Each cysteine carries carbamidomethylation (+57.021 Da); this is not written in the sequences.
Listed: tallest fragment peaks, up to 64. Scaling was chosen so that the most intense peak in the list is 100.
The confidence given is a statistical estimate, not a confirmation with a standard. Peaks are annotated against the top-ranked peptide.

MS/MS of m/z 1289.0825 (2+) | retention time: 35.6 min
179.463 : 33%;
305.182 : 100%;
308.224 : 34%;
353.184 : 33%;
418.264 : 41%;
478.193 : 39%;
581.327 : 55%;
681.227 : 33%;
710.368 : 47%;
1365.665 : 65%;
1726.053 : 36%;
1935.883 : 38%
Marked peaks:
305.18 y3 +TGK
418.26 y4 +I
581.33 y5 +Y
710.37 y6 +E
1365.67 y12
478.19 b4
Suggested sequence: YGEQLNNDFMGNINEQEYITGK
P(correct): 0.90
Modifications: none
Formula: C111H165N29O40S
Calculated monoisotopic mass: 2576.1489 Da
Intensity explained: 63%
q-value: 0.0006
Measured neutral mass: 2576.150 Da

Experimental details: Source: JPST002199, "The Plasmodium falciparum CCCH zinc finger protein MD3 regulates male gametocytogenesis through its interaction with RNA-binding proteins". Cleaved with trypsin. The method of fragmentation was HCD.